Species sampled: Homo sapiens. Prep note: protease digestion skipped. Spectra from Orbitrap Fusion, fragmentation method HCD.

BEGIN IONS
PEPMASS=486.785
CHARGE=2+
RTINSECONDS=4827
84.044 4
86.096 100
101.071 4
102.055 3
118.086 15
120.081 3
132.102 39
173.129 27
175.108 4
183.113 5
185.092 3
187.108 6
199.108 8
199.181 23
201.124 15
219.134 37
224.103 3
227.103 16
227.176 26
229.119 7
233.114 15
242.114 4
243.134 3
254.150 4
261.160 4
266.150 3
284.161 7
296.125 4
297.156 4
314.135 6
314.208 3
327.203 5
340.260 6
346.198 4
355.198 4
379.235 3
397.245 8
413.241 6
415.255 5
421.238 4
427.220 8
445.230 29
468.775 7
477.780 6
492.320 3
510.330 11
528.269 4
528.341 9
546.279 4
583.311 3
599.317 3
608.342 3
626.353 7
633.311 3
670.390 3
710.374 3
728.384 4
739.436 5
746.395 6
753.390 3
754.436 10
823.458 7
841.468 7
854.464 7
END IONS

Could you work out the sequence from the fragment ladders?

For the precursor at m/z 486.785 in charge state 2+, the neutral mass is 971.555 Da.

y series | from C-terminus | start H2O + H+ (19.018):
y1 132.102: +113.084 = L/I
y2 219.134: +87.032 = S
y4 445.230: +226.096 = possibly E + P
y5 546.279: +101.049 = T
y6 633.311: +87.032 = S
y7 746.395: +113.084 = L/I
The whole peptide (MH+) lies 226.17 above the last y ion, matching tentatively L/I + L/I

Series: b; read from: N-terminus; start: a proton (1.007):
b2 227.176: +226.169 = tentatively L/I + L/I
b3 340.260: +113.084 = L/I
b5 528.341: +188.081 = possibly G + M, or S + T
b7 754.436: +226.095 = possibly E + P
b8 841.468: +87.032 = S
MH+ minus water minus the last b ion: 113.08 = L/I

Combined: [226.169 Da]LST[226.095 Da]SL. These steps give only the mass of each gap. I and L are not distinguished.

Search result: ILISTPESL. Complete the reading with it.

The gap of 226.169 is IL, calculated 226.168.
The gap of 226.095 is PE, calculated 226.095.
Whole peptide: calculated 971.554 Da, measured 971.555.

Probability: 0.99
Peak assignments:
132.102	y1
219.134	y2
445.230	y4
546.279	y5
633.311	y6
746.395	y7
227.176	b2
340.260	b3
528.341	b5
754.436	b7
841.468	b8
201.124	y2-H2O
427.220	y4-H2O
528.269	y5-H2O
728.384	y7-H2O
510.330	b5-H2O
823.458	b8-H2O
199.181	a2
477.780	prec-H2O 2+
199.108	int(TP)
227.103	int(PE)
296.125	int(PES-H2O)
314.135	int(PES)
314.208	int(LIS)
415.255	int(LIST)
84.044	imm E-H2O
86.096	imm L/I
102.055	imm E